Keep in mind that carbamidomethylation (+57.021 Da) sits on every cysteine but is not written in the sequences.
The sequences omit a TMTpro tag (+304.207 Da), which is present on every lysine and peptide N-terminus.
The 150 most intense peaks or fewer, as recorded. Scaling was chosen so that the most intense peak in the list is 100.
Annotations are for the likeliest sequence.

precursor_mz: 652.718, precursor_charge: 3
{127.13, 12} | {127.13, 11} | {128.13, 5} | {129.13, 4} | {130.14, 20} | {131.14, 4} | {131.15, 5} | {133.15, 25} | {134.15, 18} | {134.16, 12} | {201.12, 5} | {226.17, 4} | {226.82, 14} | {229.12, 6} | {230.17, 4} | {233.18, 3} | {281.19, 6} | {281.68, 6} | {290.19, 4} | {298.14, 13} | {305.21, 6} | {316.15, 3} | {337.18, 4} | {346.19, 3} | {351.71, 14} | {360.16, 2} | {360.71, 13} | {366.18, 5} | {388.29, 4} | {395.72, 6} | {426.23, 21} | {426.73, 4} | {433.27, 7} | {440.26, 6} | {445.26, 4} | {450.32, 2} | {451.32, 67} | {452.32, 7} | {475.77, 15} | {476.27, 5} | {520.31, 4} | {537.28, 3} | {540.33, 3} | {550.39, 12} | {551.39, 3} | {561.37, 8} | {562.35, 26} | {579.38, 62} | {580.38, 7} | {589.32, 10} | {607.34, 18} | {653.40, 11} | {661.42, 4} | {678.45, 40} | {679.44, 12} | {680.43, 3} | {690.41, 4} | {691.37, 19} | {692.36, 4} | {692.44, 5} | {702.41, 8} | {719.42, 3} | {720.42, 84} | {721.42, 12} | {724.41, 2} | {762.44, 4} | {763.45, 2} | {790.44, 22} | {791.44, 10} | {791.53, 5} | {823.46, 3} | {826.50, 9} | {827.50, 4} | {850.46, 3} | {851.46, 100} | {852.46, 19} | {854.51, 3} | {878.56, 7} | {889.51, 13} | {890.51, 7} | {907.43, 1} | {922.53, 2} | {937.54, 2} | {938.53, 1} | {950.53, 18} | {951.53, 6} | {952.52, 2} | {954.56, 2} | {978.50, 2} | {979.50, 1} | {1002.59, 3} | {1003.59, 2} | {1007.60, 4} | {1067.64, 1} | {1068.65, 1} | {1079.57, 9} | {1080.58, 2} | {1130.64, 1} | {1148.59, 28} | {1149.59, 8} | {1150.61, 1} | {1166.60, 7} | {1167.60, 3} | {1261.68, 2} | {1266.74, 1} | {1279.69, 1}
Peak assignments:
451.32 → y1
226.17 → y1++
550.39 → y2
679.44 → y3
826.50 → y4
954.56 → y5
1067.64 → y6
691.37 → b5
790.44 → b6
889.51 → b7
1002.59 → b8
1130.64 → b9
661.42 → y3-H2O
937.54 → y5-NH3
762.44 → a6
305.21 → intact tag
127.13 → reporter
127.13 → reporter
128.13 → reporter
129.13 → reporter
130.14 → reporter
131.14 → reporter
131.15 → reporter
133.15 → reporter
134.15 → reporter
134.16 → reporter
452.32 → y1 iso1
551.39 → y2 iso1
680.43 → y3 iso1
763.45 → a6 iso1
791.44 → b6 iso1
827.50 → y4 iso1
890.51 → b7 iso1
1003.59 → b8 iso1
1068.65 → y6 iso1
First choice: NAGSGVVLQFEVK
Confidence: 99%
Competing matches: none close
Mods: only the fixed ones
Chemical formula: C76[13C]14H148N18[15N]4O25
Matched intensity: 32%
Cleavages seen: 8 of 12
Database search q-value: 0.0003
Taxon: Bdellovibrio bacteriovorus
Stretches of unproven order: N1-G5

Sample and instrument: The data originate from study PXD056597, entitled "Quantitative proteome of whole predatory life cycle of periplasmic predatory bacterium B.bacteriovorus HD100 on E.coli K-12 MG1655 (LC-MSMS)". Source species: Bdellovibrio bacteriovorus HD100. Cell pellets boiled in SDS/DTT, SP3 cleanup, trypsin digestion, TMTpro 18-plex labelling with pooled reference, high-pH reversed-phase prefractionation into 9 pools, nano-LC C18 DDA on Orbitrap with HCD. Recorded for this sample: strain: HD100 and K-12 MG1655; material: cell pellet; genotype: wild type; medium: Ca/HEPES buffer. Peptides were generated by digestion with trypsin. Acquired on Orbitrap Fusion Lumos.